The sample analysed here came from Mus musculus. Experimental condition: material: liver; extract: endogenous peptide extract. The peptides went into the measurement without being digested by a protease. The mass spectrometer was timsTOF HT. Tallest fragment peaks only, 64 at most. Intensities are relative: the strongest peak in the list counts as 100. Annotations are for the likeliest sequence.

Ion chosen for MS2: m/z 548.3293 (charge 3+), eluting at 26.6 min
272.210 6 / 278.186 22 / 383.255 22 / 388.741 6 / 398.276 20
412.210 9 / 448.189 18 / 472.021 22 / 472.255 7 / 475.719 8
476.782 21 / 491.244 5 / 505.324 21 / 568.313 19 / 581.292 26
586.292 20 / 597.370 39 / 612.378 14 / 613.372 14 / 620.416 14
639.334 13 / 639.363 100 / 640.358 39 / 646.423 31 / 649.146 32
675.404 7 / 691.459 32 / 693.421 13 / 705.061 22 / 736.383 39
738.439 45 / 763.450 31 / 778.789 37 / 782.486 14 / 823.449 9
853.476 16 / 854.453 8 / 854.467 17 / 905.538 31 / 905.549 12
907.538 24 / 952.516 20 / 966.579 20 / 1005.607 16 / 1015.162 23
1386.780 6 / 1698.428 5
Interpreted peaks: y5 = 620.42, y6 +A = 691.46, y8 +DV = 905.55, b6 = 568.31, b7 +A = 639.36, b8 +V = 738.44, b10 +DV = 952.52, b14++ = 675.40, internal VAVK = 398.28
Peptide: AVRGSPAVDVAVKVFK
Probability correct: 90%
Precursor error: +5.7 ppm; Explained intensity: 27%; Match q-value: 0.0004; From protein: Transthyretin (Ttr, P07309); Location: 39-54; Organism: Mus musculus; Observed mass: 1641.966 Da